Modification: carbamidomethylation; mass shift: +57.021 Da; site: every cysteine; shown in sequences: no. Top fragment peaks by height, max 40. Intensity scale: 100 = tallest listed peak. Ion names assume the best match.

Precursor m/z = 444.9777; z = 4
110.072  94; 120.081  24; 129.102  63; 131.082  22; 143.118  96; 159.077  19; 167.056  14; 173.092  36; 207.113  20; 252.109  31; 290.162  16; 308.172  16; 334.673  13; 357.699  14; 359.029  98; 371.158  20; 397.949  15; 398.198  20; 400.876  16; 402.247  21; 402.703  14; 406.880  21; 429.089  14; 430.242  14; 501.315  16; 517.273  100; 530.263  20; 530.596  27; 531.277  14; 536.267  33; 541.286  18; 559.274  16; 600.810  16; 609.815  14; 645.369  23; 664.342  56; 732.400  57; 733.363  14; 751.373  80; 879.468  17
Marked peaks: imm H 110.072, imm F 120.081, a2 143.118, y2 173.092, y4-NH3^2+ 207.113, int HN 252.109, b3-H2O 290.162, b3 308.172, y11^3+ 406.880, y4 430.242, y5 517.273, a5 531.277, y14^3+ 536.267, y10^2+ 541.286, b5 559.274, y11-H2O^2+ 600.810, y11^2+ 609.815, y6 664.342, y7-H2O 733.363, y7 751.373, y8 879.468
Leading candidate: GLHNHHTTKSFSRTPG (prob. 0.99)
Modified residues: none
Chemical formula: C76H117N27O23
Explained intensity: 59%
Bonds covered: 10 of 15
Termini: one end was not made by the enzyme

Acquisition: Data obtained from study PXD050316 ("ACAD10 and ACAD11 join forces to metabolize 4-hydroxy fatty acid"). Material from Homo sapiens was analysed. Recorded for this sample: material: cell lysate affinity pull-down; extract: anti-HA pull-down. The digest was prepared with Glu-C. MS instrument: Orbitrap Fusion Lumos | fragmentation: HCD.